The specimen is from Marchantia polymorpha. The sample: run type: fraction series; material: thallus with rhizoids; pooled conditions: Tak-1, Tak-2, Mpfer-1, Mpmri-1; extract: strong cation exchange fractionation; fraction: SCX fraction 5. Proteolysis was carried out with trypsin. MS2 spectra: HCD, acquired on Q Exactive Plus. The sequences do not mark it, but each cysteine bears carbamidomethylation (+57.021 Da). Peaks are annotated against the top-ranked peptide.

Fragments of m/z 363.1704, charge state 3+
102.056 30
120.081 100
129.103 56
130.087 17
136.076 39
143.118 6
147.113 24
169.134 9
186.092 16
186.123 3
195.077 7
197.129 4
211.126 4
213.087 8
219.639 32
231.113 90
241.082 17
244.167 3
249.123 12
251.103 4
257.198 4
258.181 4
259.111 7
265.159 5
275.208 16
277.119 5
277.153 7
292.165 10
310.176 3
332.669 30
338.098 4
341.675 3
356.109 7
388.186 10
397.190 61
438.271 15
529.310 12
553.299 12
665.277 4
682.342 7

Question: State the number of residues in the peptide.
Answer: Peptide length = 8 residues.

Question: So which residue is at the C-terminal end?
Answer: Lysine (K).

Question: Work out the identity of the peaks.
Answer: 147.11: y1 +K | 275.21: y2 +K | 438.27: y3 +Y | 219.64: y3^2 | 553.30: y4 +D | 277.15: y4^2 | 682.34: y5 +E | 341.68: y5^2 | 277.12: b2 +EF | 129.10: y1-H2O | 130.09: y1-NH3 | 257.20: y2-H2O | 258.18: y2-NH3 | 211.13: y3-NH3^2 | 332.67: y5-H2O^2 | 397.19: y6-H2O^2 | 259.11: b2-H2O | 102.06: a1 | 249.12: a2 | 292.17: int. YK | 120.08: imm(F) | 136.08: imm(Y)

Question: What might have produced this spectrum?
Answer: EFEEDYKK, 0.99

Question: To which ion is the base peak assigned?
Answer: What appears at m/z 120.081 is imm(F), namely the immonium ion of phenylalanine.

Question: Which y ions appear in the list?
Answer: y1, y2, y3, y4 and y5.

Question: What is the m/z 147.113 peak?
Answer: Ion y1 is the peak at m/z 147.113: the last residue (K), charge 1+.